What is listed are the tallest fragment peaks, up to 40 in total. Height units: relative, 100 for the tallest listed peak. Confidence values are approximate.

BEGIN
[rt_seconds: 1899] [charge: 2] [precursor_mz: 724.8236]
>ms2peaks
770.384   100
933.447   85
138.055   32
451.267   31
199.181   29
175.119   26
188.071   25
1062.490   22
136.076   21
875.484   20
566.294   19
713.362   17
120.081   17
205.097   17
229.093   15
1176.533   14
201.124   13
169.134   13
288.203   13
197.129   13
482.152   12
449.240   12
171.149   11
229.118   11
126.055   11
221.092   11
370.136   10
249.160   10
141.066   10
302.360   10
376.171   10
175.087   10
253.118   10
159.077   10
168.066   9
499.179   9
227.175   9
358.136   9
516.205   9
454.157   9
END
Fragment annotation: 175.119 = y1; 288.203 = y2; 451.267 = y3; 566.294 = y4; 713.362 = y5; 770.384 = y6; 933.447 = y7; 1062.490 = y8; 1176.533 = y9; 159.077 = b2; 516.205 = b5; 141.066 = b2-H2O; 370.136 = b4-NH3; 499.179 = b5-NH3; 205.097 = int GF; 221.092 = int YG; 229.093 = int NN; 358.136 = int NNE; 120.081 = imm F; 136.076 = imm Y
Likeliest peptide: GTNNEYGFDYLR [99%]
Modifications: none; Backbone bonds with an ion: 10 of 11; Precursor neutral mass: 1447.633 Da; Peptide ends: one end was not made by the enzyme; Stretches of unproven order: G1-T2

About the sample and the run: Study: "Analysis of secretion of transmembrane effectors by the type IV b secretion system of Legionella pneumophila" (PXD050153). The sample was obtained from Legionella pneumophila. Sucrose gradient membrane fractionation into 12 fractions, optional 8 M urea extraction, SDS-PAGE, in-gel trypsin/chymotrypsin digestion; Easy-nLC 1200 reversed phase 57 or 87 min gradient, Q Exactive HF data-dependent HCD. Peptides were produced with trypsin as the protease. The fragments were produced by HCD.